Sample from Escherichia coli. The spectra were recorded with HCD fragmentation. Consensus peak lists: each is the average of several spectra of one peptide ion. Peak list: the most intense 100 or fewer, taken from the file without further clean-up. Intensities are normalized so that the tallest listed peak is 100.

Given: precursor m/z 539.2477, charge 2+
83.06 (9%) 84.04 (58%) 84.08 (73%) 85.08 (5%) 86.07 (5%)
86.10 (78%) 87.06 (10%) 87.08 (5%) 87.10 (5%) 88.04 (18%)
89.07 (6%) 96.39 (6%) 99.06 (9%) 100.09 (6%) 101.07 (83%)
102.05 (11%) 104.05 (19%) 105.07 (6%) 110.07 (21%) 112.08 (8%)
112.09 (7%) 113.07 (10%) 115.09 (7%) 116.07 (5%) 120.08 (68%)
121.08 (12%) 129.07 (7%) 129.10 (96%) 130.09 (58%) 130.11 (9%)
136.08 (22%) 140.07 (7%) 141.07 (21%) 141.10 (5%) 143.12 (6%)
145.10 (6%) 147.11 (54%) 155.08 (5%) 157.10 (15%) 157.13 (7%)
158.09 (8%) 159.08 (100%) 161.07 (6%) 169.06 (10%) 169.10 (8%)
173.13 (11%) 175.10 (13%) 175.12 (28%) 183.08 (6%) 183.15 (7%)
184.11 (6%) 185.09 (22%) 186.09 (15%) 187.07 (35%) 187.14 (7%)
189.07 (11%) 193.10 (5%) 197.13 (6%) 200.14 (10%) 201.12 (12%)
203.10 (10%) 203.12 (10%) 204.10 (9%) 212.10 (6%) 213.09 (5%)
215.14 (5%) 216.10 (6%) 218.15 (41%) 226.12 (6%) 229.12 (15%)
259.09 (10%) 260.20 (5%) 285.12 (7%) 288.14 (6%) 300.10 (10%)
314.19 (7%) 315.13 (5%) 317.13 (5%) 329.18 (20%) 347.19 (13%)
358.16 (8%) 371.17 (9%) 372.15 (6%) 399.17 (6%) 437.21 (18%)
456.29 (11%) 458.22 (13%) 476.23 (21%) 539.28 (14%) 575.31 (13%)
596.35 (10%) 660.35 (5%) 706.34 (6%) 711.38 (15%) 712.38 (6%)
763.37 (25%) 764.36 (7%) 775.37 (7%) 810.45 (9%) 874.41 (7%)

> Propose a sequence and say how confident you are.
DAQGMVEEAK
How sure: very high, 99%

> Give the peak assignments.
- 147.11: y(1)
- 218.15: y(2)
- 347.19: y(3)
- 476.23: y(4)
- 575.31: y(5)
- 706.34: y(6)
- 763.37: y(7)
- 187.07: b(2)
- 315.13: b(3)
- 372.15: b(4)
- 129.10: y(1)-18
- 130.09: y(1)-17
- 200.14: y(2)-18
- 201.12: y(2)-17
- 329.18: y(3)-18
- 458.22: y(4)-18
- 437.21: y(8)-18^2
- 169.06: b(2)-18
- 88.04: a(1)
- 159.08: a(2)
- 288.14: internal GMV
- 317.13: internal QGM
- 358.16: internal VEE
- 84.04: imm E-18
- 84.08: imm K-17
- 101.07: imm Q
- 102.05: imm E
- 104.05: imm M
- 85.08: imm K-17 13C
- 130.11: y(1)-18 13C
- 764.36: y(7) 13C

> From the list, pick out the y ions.
y1, y2, y3, y4, y5, y6 and y7.

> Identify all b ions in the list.
b2, b3 and b4.

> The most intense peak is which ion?
At m/z 159.08: a(2), corresponding to the first 2 residues (DA), charge 1+, minus CO.

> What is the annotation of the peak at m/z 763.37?
Identity of m/z 763.37: y(7) - the last 7 residues (GMVEEAK), charge 1+.